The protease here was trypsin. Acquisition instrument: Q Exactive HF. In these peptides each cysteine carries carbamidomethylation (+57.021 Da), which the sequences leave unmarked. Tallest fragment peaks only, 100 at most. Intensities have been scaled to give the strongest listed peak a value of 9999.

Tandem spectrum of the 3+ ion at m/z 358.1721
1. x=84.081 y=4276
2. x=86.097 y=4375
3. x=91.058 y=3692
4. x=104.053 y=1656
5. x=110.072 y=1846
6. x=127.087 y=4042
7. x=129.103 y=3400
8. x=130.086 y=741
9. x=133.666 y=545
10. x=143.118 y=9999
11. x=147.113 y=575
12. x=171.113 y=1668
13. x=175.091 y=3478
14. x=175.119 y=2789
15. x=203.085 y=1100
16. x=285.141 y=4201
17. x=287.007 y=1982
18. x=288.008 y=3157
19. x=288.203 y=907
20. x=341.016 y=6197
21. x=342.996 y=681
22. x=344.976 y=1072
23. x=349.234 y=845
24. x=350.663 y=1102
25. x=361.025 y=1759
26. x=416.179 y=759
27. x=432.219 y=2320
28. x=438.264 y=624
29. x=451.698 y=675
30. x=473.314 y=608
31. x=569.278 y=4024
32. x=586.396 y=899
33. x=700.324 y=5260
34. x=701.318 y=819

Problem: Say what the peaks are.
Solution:
175.119: y1
432.219: y3
569.278: y4
285.141: y4^2
700.324: y5
350.663: y5^2
416.179: y6^2
451.698: y7^2
171.113: b2
143.118: a2
175.091: int(AM-CO)
203.085: int(AM)
104.053: imm. M
110.072: imm. H

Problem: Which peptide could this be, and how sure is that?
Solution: AVAMMHQER, probability 99%

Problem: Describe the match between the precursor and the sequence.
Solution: Theoretical m/z = 358.1724, thus error = -0.8 ppm.

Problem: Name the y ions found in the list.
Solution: y1, y3, y4, y5, y6 and y7.